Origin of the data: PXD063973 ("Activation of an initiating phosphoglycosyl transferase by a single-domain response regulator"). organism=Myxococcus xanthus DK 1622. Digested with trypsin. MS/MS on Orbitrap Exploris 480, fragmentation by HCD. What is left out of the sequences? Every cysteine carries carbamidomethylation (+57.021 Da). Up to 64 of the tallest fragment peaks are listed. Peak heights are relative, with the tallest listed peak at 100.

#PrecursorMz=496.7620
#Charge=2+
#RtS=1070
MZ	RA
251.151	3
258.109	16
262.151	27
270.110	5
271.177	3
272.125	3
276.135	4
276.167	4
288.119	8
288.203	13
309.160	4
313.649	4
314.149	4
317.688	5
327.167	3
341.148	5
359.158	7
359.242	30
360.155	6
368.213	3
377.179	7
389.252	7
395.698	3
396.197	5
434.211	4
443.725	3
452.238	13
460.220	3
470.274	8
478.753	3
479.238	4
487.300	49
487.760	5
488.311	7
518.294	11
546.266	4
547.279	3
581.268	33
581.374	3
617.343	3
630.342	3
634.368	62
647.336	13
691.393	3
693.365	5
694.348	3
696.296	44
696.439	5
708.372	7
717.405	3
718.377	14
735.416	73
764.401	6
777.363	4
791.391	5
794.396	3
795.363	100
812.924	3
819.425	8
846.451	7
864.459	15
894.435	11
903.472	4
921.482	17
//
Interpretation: AGETFQALR
ID confidence: 0.99
Competing matches: none in contention
Modifications: none
Elemental formula: C43H69N13O14
Calculated mass: 991.5087 Da
Precursor mass error: +0.8 ppm
Intensity explained: 47%
Backbone bonds with an ion: 7 of 8
Organism: Myxococcus xanthus
Stretches of unproven order: L8-R9
Fragment ions: 258.109 -> b3, 270.110 -> internal-GET-H2O, 271.177 -> y2-NH3, 276.135 -> internal-FQ, 288.119 -> internal-GET, 288.203 -> y2, 317.688 -> y5^2+, 341.148 -> b4-H2O, 359.158 -> b4, 359.242 -> y3, 368.213 -> y6^2+, 452.238 -> y8-H2O^2+, 470.274 -> y4-NH3, 487.300 -> y4, 487.760 -> prec-H2O^2+, 617.343 -> y5-NH3, 634.368 -> y5, 717.405 -> y6-H2O, 735.416 -> y6, 846.451 -> y7-H2O, 864.459 -> y7, 903.472 -> y8-H2O, 921.482 -> y8
Probable second peptide in the scan: VKPGATLTAEELTR/3 at m/z 495.95, with 276.167 -> y2, 389.252 -> y3, 518.294 -> y4, 647.336 -> y5, 718.377 -> y6, 819.425 -> y7